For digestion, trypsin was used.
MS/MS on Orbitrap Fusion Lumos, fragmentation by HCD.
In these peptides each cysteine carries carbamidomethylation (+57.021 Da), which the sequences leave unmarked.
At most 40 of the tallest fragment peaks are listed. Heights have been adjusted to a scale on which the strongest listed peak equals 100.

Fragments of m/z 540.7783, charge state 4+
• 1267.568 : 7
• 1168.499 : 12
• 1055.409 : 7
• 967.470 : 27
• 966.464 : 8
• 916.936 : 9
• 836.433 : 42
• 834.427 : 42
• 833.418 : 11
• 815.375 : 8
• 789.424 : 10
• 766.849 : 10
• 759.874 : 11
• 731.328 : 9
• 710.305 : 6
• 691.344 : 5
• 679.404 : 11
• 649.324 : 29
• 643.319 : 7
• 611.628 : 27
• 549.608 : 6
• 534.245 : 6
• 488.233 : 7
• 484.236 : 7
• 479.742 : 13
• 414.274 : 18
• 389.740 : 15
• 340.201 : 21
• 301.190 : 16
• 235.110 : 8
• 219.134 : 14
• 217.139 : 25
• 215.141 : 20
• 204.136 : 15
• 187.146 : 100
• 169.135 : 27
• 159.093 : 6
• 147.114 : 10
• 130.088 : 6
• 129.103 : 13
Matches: {"TIIGEGAHNQ[Deamidated]GTSDVHGAPLGK": 0.45, "TIIGEGAHN[Deamidated]QGTSDVHGAPLGK": 0.40}
Localization is not certain.
Neutral mass: 2159.084 Da
Labelled peaks, taking the likeliest candidate:
* 129.103 = y(1)-18
* 130.088 = y(1)-17
* 147.114 = y(1)
* 187.146 = a(2)
* 204.136 = y(2)
* 215.141 = b(2)
* 340.201 = y(7)^2
* 389.740 = y(8)^2
* 414.274 = y(4)
* 549.608 = y(17)^3
* 611.628 = y(19)^3
* 649.324 = y(20)^3
* 691.344 = y(14)^2
* 759.874 = y(15)^2
* 916.936 = y(19)^2